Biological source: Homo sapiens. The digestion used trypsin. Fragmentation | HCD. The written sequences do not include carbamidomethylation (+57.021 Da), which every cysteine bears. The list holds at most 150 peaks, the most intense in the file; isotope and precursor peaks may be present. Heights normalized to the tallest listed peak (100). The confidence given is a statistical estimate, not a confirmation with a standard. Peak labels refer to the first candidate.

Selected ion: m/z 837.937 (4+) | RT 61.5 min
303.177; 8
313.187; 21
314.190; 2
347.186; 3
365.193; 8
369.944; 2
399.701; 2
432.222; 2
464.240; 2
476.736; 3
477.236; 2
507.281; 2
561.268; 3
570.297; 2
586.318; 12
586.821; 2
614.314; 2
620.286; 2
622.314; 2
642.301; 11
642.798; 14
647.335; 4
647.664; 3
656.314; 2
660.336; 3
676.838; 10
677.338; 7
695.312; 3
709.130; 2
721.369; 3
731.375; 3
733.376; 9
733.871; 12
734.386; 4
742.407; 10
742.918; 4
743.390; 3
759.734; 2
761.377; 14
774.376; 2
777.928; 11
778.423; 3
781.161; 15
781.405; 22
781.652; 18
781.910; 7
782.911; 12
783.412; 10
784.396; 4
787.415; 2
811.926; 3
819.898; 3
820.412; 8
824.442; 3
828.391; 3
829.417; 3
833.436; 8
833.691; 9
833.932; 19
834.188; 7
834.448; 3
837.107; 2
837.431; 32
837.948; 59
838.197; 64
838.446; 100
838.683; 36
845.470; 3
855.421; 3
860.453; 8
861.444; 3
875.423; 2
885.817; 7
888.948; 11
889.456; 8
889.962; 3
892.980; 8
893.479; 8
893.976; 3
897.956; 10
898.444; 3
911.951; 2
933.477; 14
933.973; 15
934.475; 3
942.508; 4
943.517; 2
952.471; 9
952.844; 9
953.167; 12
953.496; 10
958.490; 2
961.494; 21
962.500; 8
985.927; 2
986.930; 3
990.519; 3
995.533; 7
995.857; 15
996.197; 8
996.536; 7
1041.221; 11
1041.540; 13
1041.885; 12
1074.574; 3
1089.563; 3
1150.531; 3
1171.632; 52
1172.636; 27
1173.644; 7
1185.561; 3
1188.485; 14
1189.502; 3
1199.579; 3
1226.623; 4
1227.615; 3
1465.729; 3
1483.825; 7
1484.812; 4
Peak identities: y2+ +QR (303.177), y3+ +E (432.222), y4+ +E (561.268), y5+ +V (660.336), y6+ +T (761.377), y7+ +V (860.453), y8+ +T (961.494), y9+ +I (1074.574), y10+ +P (1171.632), y10++ (586.318), y13+ +PSK (1483.825), y13++ (742.407), y14++ +A (777.928), y16++ +TE (892.980), y17++ +V (942.508), y26+++ (952.844), y27+++ +Q (995.533), y28+++ +H (1041.221), y28++++ (781.161), b3+ +NLH (365.193), b6+ +QSN(deam) (695.312), b11++ (620.286), b12++ +L (676.838), b13+ +L (1465.729), b13++ (733.376), b14++ +V (782.911), b15++ +T (833.436), b16++ +E (897.956), b17++ +A (933.477), b20++ +PSK (1089.563), y15-NH3++ (833.932), y18-NH3++ (990.519), b3-H2O+ (347.186), b15-H2O++ (824.442), b16-H2O++ (888.948), prec-NH3++++ (833.691), prec++++ (837.948), internal-PSK (313.187), internal-PSK iso1 (314.190), y10++ iso1 (586.821), b12++ iso1 (677.338), y14++ iso1 (778.423), y28++++ iso1 (781.405), y28++++ iso2 (781.652), y28++++ iso3 (781.910), b14++ iso1 (783.412), prec++++ iso1 (838.197), prec++++ iso2 (838.446), b16-H2O++ iso1 (889.456), b16-H2O++ iso2 (889.962), y16++ iso1 (893.479), y16++ iso2 (893.976), b17++ iso1 (933.973), b17++ iso2 (934.475), y8+ iso1 (962.500), y10+ iso1 (1172.636), y10+ iso2 (1173.644)
Putative peptide: NLHQSN(deam)TSRAELLVTEAPSKPITVTVEEQR - 65%; or NLHQ(deam)SNTSRAELLVTEAPSKPITVTVEEQR - 30%
Organism: Homo sapiens